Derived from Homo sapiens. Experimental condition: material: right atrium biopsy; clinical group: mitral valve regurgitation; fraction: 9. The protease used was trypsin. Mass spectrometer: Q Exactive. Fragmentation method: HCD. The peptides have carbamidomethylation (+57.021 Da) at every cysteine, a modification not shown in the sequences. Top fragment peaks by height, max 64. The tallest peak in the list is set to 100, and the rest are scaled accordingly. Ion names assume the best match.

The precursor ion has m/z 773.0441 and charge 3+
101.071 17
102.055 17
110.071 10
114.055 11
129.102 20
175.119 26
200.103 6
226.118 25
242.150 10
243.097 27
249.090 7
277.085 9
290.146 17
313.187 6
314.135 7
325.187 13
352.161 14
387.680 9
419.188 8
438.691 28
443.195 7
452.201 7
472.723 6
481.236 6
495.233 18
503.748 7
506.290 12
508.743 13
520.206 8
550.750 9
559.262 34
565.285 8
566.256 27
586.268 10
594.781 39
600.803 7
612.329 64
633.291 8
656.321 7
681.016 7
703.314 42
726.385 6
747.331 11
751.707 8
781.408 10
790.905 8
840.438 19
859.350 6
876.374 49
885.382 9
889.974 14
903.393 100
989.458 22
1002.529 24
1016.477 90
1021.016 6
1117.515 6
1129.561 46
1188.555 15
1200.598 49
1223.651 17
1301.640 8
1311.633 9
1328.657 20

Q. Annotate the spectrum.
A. y1 (175.119), y2 (290.146), y3 (419.188), y4 (566.256), y5 (703.314), y5^2 (352.161), y6^2 (387.680), y7 (903.393), y7^2 (452.201), y8 (1016.477), y8^2 (508.743), y9 (1129.561), y9^2 (565.285), y10 (1200.598), y10^2 (600.803), y11 (1328.657), y17^2 (1021.016), y17^3 (681.016), b2 (277.085), b4 (520.206), b5 (633.291), b6 (747.331), b7 (876.374), b7^2 (438.691), b8 (989.458), b8^2 (495.233), b9 (1117.515), b9^2 (559.262), b10 (1188.555), b10^2 (594.781), b11 (1301.640), y7-H2O (885.382), y7-H2O^2 (443.195), y11-NH3 (1311.633), y11-NH3^2 (656.321), b7-NH3 (859.350), b9-NH3^2 (550.750), b10-NH3^2 (586.268), a2 (249.090), p-CH4SO^3 (751.707), int QA (200.103), int LQ (242.150), int LQA (313.187), Q immonium (101.071), E immonium (102.055), H immonium (110.071)

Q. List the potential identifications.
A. M(ox)EKDLNELQALIEAHFEN(deam)R (prob. 99%)